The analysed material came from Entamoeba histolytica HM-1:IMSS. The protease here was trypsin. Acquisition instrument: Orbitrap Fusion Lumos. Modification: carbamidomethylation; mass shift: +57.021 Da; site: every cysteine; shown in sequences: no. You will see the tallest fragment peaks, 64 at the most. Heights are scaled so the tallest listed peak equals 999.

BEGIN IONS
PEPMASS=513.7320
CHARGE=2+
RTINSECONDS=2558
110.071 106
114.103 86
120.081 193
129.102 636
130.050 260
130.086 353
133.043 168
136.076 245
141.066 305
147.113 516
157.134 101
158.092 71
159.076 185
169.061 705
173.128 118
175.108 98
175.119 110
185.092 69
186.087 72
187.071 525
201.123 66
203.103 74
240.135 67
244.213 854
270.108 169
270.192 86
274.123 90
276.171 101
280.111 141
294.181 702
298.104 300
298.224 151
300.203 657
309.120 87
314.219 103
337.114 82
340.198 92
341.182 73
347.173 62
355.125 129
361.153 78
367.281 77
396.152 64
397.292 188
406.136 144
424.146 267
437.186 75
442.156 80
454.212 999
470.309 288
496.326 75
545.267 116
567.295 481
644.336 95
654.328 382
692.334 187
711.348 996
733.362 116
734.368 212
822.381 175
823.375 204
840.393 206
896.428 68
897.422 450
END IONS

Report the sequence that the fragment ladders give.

The neutral mass calculated from the precursor m/z 513.7320 and charge 2+ is 1025.449 Da.

With water plus a proton (19.018) as the starting point, the y ladder from the C-terminus reads:
y1 147.113: +128.095 = K
y2 294.181: +147.068 = F
y3 454.212: +160.031 = C(+57.02)
y4 567.295: +113.083 = L/I
y5 654.328: +87.033 = S
y6 711.348: +57.020 = G
y7 840.393: +129.045 = E
y8 897.422: +57.029 = G
Last y -> MH+ (whole peptide): 129.03 = E

Matched to EGEGSLCFK, 1025.449 Da calc. The steps do not tell L from I, so the letters chosen there are not shown by the ladders.

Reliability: 99%
Ion assignments:
120.081 immonium F
129.102 y1-H2O
130.086 y1-NH3
133.043 immonium C(cam)
147.113 y1
159.076 a2
169.061 b2-H2O
173.128 int(SL-CO)
187.071 b2
201.123 int(SL)
274.123 int(LC)
276.171 y2-H2O
294.181 y2
298.104 b3-H2O
347.173 y6-H2O++
355.125 b4-H2O
361.153 int(SLC)
437.186 y3-NH3
442.156 b5-H2O
454.212 y3
567.295 y4
654.328 y5
711.348 y6
822.381 y7-H2O
840.393 y7
897.422 y8